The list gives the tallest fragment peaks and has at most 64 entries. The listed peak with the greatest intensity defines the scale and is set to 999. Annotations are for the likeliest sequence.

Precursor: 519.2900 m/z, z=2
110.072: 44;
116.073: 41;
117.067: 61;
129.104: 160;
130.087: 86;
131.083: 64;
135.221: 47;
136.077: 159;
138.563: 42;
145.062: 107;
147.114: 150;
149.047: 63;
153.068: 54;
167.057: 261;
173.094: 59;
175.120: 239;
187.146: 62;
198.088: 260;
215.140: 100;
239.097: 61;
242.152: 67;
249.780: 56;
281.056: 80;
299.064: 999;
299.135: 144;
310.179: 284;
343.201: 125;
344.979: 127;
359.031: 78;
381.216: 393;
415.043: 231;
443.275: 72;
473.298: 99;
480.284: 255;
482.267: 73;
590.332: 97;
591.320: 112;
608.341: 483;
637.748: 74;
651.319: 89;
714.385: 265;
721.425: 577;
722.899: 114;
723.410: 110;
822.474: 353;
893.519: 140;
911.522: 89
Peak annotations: 117.067 a2+, 129.104 y1-H2O+, 130.087 y1-NH3+, 136.077 imm(Y), 145.062 b2+, 147.114 y1+, 173.094 internal AT, 187.146 internal TL-CO, 198.088 b3-H2O+, 215.140 internal TL, 242.152 internal LQ, 299.135 b4-H2O+, 310.179 y2+, 343.201 internal TLQ, 381.216 y3+, 480.284 y4+, 482.267 y9-NH3++, 591.320 y5-NH3+, 608.341 y5+, 721.425 y6+, 822.474 y7+, 893.519 y8+
Best hit: GSATLQVAYK
Est. probability: 0.99
Mods: none
Theoretical neutral mass: 1036.5553 Da
Intensity explained: 55%
Species: Homo sapiens
Neutral mass: 1036.565 Da
Order not fixed by the main ion series: G1-S2

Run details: The sample is from Homo sapiens. Spectra were acquired by HCD fragmentation.